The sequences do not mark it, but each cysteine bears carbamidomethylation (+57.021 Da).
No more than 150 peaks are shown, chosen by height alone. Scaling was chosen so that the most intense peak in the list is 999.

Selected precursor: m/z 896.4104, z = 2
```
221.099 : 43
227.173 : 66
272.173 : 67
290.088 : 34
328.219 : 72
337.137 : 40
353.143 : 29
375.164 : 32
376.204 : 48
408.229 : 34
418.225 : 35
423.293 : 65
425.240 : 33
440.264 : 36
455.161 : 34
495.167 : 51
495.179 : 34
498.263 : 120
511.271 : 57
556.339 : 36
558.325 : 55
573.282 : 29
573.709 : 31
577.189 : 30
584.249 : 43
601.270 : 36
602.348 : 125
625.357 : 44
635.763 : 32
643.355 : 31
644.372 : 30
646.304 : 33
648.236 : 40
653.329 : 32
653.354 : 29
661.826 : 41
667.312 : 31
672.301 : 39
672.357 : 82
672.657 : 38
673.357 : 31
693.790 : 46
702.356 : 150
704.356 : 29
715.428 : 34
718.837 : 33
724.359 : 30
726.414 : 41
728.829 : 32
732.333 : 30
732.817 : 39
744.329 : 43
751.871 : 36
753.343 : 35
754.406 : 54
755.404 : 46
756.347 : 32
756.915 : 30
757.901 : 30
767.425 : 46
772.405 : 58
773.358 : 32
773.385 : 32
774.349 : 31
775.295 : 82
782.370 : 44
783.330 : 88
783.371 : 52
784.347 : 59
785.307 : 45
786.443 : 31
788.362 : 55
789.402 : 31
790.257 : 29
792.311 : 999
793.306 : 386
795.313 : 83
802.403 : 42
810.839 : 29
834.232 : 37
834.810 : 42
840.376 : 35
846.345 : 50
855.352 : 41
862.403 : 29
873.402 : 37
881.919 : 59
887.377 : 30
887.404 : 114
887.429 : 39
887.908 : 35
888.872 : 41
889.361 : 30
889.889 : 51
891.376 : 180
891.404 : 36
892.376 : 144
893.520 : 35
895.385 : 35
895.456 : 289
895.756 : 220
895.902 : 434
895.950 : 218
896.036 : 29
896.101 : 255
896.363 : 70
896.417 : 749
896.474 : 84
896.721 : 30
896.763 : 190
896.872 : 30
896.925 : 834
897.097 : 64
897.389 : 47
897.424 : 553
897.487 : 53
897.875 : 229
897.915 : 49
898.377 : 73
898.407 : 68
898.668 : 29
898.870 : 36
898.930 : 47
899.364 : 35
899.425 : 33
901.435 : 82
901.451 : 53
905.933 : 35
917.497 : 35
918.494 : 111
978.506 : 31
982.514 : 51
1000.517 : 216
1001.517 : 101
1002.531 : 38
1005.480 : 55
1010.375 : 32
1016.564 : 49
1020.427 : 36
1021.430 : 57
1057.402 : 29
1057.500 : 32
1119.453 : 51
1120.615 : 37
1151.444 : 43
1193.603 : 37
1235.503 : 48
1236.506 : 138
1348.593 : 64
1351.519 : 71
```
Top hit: LLTLDSEEVPEACCR
Match probability: 99%
Elemental formula: C73H122N20O28S2 | Monoisotopic mass: 1790.8179 Da | Matched intensity: 29% | Backbone bonds with an ion: 9 of 14 | From protein: Tetraspanin-18 (TSPAN18, Q96SJ8) | Position in protein: 164-178 | Protein's organism: Homo sapiens
Peak assignments:
495.179 y3
792.311 y6
891.376 y7
1020.427 y8
1236.506 y10
1351.519 y11
732.817 y12++
783.330 y13++
227.173 b2
328.219 b3
556.339 b5
643.355 b6
772.405 b7
901.451 b8
1000.517 b9
775.295 y6-NH3
423.293 b4-H2O
625.357 b6-H2O
754.406 b7-H2O
982.514 b9-H2O
887.404 p-H2O++
896.417 p++
755.404 b7-H2O M+1
887.908 p-H2O++ M+1
892.376 y7 M+1
1001.517 b9 M+1

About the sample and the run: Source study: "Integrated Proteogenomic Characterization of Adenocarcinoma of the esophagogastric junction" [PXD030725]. Taxon: Homo sapiens. Recorded for this sample: material: esophagogastric junction tissue. Protein digestion was performed with trypsin. Measurements were performed with autoflex as the instrument.